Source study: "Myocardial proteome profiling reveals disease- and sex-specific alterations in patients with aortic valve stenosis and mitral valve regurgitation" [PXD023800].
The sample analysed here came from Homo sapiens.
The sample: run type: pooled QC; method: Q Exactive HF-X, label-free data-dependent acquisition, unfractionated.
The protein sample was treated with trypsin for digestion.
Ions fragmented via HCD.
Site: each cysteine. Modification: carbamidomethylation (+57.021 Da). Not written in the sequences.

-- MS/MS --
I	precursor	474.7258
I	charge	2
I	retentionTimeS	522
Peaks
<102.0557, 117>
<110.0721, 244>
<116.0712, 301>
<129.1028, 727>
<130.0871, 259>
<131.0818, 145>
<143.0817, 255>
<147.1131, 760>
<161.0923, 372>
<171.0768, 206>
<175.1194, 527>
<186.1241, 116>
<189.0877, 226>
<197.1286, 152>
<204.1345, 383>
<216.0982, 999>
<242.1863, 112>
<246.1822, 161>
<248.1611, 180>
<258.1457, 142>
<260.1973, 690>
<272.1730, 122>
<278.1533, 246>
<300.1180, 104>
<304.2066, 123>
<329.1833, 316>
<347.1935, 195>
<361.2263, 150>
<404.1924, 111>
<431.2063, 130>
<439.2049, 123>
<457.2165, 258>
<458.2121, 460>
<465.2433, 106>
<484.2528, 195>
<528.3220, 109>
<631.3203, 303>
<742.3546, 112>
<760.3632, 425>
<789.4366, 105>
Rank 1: STEFHAEK
Confidence: 99%
PTMs: none | Monoisotopic mass: 947.4349 Da | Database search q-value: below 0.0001 | Organism: Homo sapiens | Observed mass: 947.437 Da | Order not shown by the fragments: A6-E7
Ions assigned: 147.1131 y1; 129.1028 y1-H2O; 760.3632 y6; 161.0923 a2; 329.1833 y3-H2O; 631.3203 y5; 130.0871 y1-NH3; 110.0721 imm. H; 189.0877 b2; 171.0768 b2-H2O; 347.1935 y3; 484.2528 y4; 258.1457 y2-H2O; 431.2063 y7²⁺; 102.0557 imm. E; 742.3546 y6-H2O; 300.1180 b3-H2O